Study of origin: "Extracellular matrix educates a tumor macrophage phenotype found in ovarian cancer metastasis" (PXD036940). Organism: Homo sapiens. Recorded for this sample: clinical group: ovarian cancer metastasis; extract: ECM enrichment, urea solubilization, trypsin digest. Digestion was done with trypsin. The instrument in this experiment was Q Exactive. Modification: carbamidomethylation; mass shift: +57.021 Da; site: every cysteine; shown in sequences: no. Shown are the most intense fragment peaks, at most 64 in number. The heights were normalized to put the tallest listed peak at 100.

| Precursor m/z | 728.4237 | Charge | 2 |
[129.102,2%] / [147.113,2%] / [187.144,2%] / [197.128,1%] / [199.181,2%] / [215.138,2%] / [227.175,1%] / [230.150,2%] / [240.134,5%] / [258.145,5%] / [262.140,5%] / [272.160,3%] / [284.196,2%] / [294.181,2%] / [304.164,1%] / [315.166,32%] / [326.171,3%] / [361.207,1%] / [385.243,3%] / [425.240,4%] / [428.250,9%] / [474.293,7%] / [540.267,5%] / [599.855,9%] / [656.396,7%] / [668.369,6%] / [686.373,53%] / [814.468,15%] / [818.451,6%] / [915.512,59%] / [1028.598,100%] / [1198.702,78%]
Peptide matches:
  [Carbamyl]-TIGILTKPDLVDK: 0.85
  other: 0.15
Modified residues: carbamylation on the N-terminus
Chemical formula: C65H114N16O21
Mass error: -1.1 ppm
Bond coverage: 11 of 12
Protein match: Interferon-induced GTP-binding protein Mx1 (MX1, P20591)
Residues: 242-254
Species: Homo sapiens
Residues the ladder does not order: P8-D9
Peak annotations: 147.113 (y1) | 262.140 (y2) | 361.207 (y3) | 474.293 (y4) | 686.373 (y6) | 814.468 (y7) | 915.512 (y8) | 1028.598 (y9) | 1198.702 (y11) | 599.855 (y11++) | 656.396 (y12++) | 258.145 (b2) | 315.166 (b3) | 428.250 (b4) | 129.102 (y1-H2O) | 240.134 (b2-H2O) | 230.150 (a2) | 187.144 (LT-CO internal) | 197.128 (LT-H2O internal) | 199.181 (IL-CO internal) | 215.138 (LT internal) | 227.175 (IL internal) | 284.196 (IGI internal) | 326.171 (PDL internal) | 385.243 (GILT internal) | 425.240 (PDLV internal) | 540.267 (PDLVD internal)